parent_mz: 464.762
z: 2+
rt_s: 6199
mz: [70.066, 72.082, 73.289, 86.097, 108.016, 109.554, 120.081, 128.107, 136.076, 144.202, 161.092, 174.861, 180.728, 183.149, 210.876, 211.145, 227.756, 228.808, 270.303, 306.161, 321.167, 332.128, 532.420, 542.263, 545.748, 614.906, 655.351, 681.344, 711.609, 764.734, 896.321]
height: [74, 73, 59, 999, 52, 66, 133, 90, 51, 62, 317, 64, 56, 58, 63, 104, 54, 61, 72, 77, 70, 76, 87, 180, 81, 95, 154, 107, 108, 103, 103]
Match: MEALPLLAA
Assignment confidence: 0.98
Modified residues: none
Molecular formula: C42H73N9O12S
Calculated mass: 927.5099 Da
Matched intensity: 52%
Bond coverage: 4 of 8
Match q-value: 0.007
From protein: Peroxiredoxin-4 (PRDX4, Q13162)
Location: 1-9
Species: Homo sapiens
Measured neutral mass: 927.509 Da
Fragment matches:
| m/z | ion |
|---|---|
| 70.07 | P immonium |
| 86.10 | L/I immonium |
| 161.09 | y2 |
| 183.15 | internal LP-CO |
| 211.15 | internal LP |
| 332.13 | b3 |
| 542.26 | b5 |
| 655.35 | b6 |

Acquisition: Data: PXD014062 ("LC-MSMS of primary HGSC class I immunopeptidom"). Sample species: Homo sapiens. Sample conditions: material: ovarian tumor tissue; clinical group: high-grade serous ovarian carcinoma; extract: MHC class I immunoprecipitated peptides (W6/32). Data were acquired on peptides that had not been treated with a protease. Note that the instrument was Q Exactive HF.